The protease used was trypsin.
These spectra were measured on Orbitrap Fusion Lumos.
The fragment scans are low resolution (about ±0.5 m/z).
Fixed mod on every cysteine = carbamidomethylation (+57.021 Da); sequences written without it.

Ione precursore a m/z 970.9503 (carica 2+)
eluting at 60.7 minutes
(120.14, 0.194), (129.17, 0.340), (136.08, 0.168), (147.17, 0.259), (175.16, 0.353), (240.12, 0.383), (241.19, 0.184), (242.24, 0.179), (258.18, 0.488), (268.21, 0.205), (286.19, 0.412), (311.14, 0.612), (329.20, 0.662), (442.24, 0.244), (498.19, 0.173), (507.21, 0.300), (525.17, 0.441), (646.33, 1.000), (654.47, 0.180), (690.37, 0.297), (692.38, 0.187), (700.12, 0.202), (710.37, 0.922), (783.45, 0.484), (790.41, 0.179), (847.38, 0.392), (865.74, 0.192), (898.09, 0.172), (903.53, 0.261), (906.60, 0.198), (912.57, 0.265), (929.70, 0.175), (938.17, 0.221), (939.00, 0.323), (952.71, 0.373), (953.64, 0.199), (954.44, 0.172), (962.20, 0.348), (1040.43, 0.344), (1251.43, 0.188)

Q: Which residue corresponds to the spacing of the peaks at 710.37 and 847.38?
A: Gap 137.01: histidine (H), residue mass 137.06.

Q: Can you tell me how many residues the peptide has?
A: Length: 15 residues.

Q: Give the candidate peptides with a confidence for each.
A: EQALTFFQEHPQYM(ox)R, 99%

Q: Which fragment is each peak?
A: 710.37 y(5); 329.20 b(3); 311.14 b(3)-H2O; 258.18 b(2); 847.38 y(6); 240.12 b(2)-H2O; 175.16 y(1); 962.20 precursor-H2O²⁺; 690.37 b(6); 442.24 b(4); 700.12 y(10)²⁺; 906.60 y(14)²⁺; 120.14 imm F; 692.38 y(5)-H2O; 136.08 imm Y

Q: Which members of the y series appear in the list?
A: y1, y5, y6, y10 and y14.

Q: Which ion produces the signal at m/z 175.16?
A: Identity of m/z 175.16: y(1) - the last residue (R), charge 1+.